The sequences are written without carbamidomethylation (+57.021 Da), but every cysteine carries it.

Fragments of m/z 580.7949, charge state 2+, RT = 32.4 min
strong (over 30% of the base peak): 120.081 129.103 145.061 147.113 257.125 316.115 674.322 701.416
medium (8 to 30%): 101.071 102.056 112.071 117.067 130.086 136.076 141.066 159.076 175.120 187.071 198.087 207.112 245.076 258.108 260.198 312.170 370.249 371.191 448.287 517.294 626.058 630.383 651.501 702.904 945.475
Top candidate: GSADEAIEQIK
Certainty: 0.99
Alternatives: n/a
Modifications: none
Chemical formula: C48H81N13O20
Theoretical neutral mass: 1159.5721 Da
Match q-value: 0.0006
Precursor neutral mass: 1159.575 Da
Labelled peaks:
y1: 147.113
y2: 260.198
y4: 517.294
y5: 630.383
y6: 701.416
b2: 145.061
y1-18: 129.103
y1-17: 130.086
b3-18: 198.087
a2: 117.067
int(ADE): 316.115
int(IEQ): 371.191
imm Q: 101.071
imm E: 102.056

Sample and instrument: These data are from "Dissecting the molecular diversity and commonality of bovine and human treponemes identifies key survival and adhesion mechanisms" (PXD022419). Protease used: trypsin. The experiment used Q Exactive as its mass spectrometer.